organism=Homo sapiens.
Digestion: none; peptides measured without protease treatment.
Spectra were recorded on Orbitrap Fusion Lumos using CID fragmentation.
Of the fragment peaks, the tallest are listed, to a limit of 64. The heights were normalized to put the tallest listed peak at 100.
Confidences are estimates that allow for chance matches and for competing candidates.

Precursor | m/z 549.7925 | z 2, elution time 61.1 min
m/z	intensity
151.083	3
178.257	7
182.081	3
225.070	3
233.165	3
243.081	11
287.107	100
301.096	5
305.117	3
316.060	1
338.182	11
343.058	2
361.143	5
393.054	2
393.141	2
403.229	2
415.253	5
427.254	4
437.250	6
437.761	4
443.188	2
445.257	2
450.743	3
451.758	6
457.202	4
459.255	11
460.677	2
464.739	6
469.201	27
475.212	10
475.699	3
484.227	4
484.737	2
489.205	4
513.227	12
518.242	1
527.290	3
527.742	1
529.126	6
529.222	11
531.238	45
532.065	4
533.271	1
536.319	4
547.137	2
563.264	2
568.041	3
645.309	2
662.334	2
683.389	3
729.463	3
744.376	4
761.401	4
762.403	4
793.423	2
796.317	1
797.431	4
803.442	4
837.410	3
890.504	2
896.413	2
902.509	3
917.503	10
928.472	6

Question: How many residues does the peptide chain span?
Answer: 9 residues long.

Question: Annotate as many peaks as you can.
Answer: {"y1": 182.081, "y2": 338.182, "y3": 437.250, "b8-NH3²⁺": 450.743, "b8²⁺": 459.255, "y7²⁺": 464.739, "y4": 536.319, "b5": 563.264, "b6-NH3": 645.309, "b6": 662.334, "y5": 683.389, "b7-NH3": 744.376, "b7": 761.401, "y6": 797.431, "b8": 917.503, "y7": 928.472}

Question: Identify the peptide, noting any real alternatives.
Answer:
* AVMNFVVRY (very strong)

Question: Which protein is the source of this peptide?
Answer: Multifunctional procollagen lysine hydroxylase and glycosyltransferase LH3 (PLOD3, O60568), residues 648 to 656.

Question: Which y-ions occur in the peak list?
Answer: y1, y2, y3, y4, y5, y6 and y7.

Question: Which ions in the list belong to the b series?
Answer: b5, b6, b7 and b8.